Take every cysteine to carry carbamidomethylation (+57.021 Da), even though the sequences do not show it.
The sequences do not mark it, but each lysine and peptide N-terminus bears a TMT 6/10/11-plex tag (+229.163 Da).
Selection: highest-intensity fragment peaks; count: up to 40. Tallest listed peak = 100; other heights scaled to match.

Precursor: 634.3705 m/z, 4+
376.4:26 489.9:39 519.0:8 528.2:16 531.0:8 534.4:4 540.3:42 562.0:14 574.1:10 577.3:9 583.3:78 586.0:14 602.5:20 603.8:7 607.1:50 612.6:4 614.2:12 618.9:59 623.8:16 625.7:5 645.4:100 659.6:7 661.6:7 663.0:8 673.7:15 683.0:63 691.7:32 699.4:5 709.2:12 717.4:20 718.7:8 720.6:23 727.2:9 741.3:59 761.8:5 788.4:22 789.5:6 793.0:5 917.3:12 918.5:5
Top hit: VRAPM(+15.99)VNPTLGVHEADLLK (99%)
Mods: oxidation on M5
Formula: C107[13C]8H194N28[15N]2O31S
Calculated mass: 2533.4456 Da
Error: +2.9 ppm
Matched intensity: 47%
Backbone bonds with an ion: 7 of 18
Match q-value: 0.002
Source protein: NAD(P) transhydrogenase, mitochondrial (NNT, Q13423)
Protein's organism: Homo sapiens
Neutral mass: 2533.453 Da
Residues whose order the peaks leave open: V1-N7, P8-G11, H13-E14
Peaks accounted for: 376.4 y1; 577.3 y8++ or b14-H2O+++; 583.3 b14+++; 602.5 y3; 645.4 b16+++; 691.7 b11++; 699.4 y4-H2O; 717.4 y4; 720.6 b18+++; 741.3 b12++; 761.8 y12++; 788.4 y5; 789.5 y5 13C

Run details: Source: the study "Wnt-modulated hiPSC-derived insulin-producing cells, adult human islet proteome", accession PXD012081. The sample is from Homo sapiens. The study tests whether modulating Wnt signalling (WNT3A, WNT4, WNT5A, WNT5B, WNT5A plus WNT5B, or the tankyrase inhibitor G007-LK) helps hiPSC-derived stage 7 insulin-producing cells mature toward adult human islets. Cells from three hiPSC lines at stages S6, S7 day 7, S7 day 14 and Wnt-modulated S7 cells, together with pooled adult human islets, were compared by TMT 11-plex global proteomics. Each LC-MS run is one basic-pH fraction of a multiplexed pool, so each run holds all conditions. Recorded for this sample: run type: fraction series; material: hiPSC-derived pancreatic endocrine cells and adult pancreatic islets (mixed in TMT pool); extract: basic pH reversed-phase peptide fraction. Proteolysis was carried out with trypsin. Fragmentation was carried out by CID, with Orbitrap Fusion as the instrument. Fragment masses are of low resolution, good to about 0.5 m/z.